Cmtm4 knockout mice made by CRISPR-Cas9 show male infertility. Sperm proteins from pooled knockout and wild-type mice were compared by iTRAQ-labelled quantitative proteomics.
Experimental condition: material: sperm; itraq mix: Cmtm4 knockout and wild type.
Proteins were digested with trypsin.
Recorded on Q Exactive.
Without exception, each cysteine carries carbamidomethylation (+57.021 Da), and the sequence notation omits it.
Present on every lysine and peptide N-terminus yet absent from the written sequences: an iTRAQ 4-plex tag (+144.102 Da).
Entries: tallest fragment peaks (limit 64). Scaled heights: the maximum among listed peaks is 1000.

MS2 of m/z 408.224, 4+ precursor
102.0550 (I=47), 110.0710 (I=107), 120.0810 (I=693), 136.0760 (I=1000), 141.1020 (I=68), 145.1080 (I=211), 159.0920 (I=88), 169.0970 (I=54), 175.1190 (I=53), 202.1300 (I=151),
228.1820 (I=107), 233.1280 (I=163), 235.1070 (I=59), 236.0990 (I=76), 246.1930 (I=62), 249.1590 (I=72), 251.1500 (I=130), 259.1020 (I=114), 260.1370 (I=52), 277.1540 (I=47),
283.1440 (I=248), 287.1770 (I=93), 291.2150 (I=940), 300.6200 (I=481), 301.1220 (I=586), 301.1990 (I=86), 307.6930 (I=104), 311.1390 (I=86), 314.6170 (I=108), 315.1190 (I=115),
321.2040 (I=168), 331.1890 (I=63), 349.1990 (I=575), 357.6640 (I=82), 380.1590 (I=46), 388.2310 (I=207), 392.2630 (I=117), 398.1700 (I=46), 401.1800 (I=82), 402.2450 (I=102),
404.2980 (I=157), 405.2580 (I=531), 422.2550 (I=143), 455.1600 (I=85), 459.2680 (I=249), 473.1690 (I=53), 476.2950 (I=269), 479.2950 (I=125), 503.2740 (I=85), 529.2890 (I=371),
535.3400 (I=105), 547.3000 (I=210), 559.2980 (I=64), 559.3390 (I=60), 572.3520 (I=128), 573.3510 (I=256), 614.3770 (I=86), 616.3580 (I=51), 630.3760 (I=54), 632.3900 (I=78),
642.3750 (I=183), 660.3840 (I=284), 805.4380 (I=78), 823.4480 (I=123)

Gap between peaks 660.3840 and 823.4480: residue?
Gap 163.0640: tyrosine (Y), residue mass 163.0633.

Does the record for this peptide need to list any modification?
No modification to report.

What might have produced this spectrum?
GFPTIYFSPANK
Probability: 90%
Could also be: nothing close

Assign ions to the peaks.
120.0810 F immonium, 136.0760 Y immonium, 141.1020 internal PA-CO, 145.1080 intact tag, 169.0970 internal PA, 202.1300 b1, 235.1070 internal FS, 249.1590 internal IY-CO, 277.1540 internal IY, 283.1440 internal YF-CO, 287.1770 y4 2+, 291.2150 y1, 311.1390 internal YF, 321.2040 a2, 331.1890 b2-H2O, 349.1990 b2, 380.1590 internal YFS-H2O, 388.2310 y2-NH3, 398.1700 internal YFS, 405.2580 y2, 459.2680 y3-NH3, 476.2950 y3, 529.2890 b4-H2O, 547.3000 b4, 573.3510 y4, 632.3900 a5, 642.3750 b5-H2O, 660.3840 b5, 805.4380 b6-H2O, 823.4480 b6